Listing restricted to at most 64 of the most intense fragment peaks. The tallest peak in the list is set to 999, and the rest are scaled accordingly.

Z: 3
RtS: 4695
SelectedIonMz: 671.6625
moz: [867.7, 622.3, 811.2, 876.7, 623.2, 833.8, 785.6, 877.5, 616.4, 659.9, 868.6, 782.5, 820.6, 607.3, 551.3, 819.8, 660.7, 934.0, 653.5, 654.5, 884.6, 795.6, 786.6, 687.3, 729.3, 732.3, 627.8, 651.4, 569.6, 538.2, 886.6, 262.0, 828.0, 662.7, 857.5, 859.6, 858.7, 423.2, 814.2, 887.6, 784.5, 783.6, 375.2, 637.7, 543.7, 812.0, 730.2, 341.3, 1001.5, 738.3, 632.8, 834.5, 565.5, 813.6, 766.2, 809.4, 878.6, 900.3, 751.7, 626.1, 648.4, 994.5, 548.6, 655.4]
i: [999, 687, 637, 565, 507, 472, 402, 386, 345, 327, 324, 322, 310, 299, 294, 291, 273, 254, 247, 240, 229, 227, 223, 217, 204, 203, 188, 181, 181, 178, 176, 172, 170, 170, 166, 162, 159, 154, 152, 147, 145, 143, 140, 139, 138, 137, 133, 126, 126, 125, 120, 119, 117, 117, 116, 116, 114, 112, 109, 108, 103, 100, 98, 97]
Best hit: NFLYMLTEDTYAQYLK - high, 99%
Chemical formula: C94H137N19O28S
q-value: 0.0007
Order not fixed by the main ion series: N1-F2, M5-L6, T7-E8, Y14-L15
Explained peaks:
ion	m/z
b3	375.2
y3	423.2
b4	538.2
y4	551.3
y10^2	616.4
y5	622.3
b5-H2O	651.4
y12^2	738.3
b6	782.5
b6+i	783.6
y6	785.6
y6+i	786.6
y13^2	819.8
y14^2	876.7
y7	886.6
b15^2	934.0
y8	1001.5

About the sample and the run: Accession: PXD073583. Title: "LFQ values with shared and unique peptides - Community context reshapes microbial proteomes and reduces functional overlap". Recorded for this sample: medium: YCFA medium. The proteins were cleaved with trypsin. Fragmented using CID. Expect fragment mass errors of up to 0.5 m/z.